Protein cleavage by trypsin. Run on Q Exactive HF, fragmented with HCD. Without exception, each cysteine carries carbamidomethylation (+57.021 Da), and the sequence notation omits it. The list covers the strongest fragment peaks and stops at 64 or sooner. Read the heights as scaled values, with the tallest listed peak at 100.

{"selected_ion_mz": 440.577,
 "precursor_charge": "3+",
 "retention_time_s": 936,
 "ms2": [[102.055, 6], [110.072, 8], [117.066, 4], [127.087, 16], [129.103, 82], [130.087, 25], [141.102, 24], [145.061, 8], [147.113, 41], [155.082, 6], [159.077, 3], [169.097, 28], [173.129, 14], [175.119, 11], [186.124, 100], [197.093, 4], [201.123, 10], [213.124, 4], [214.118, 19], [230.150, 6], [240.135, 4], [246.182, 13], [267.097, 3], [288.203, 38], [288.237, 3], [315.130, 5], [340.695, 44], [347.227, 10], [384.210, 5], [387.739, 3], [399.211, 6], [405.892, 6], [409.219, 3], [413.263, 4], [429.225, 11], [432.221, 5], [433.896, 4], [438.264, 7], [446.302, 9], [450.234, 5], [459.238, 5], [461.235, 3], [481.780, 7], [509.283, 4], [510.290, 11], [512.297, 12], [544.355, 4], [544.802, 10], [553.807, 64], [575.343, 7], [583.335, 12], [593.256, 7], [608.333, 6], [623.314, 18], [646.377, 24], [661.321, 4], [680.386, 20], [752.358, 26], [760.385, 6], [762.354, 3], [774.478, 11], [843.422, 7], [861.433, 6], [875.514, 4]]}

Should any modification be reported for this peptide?
The answer is no.

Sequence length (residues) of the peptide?
13 residues.

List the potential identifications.
NVSGSTKAEVTVK (high, 99%)

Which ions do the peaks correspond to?
147.113  y1
246.182  y2
347.227  y3
446.302  y4
575.343  y5
646.377  y6
774.478  y7
387.739  y7^2
875.514  y8
438.264  y8^2
481.780  y9^2
510.290  y10^2
553.807  y11^2
214.118  b2
129.103  y1-H2O
130.087  y1-NH3
544.802  y11-H2O^2
197.093  b2-NH3
186.124  a2
117.066  internal SG-CO
145.061  internal SG
173.129  internal VT-CO
201.123  internal VT
230.150  internal TK
102.055  E immonium

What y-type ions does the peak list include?
y1, y2, y3, y4, y5, y6, y7, y8, y9, y10 and y11.

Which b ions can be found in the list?
b2.

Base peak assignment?
The peak at m/z 186.124 belongs to a2, i.e. the first 2 residues (NV), charge 1+, minus CO.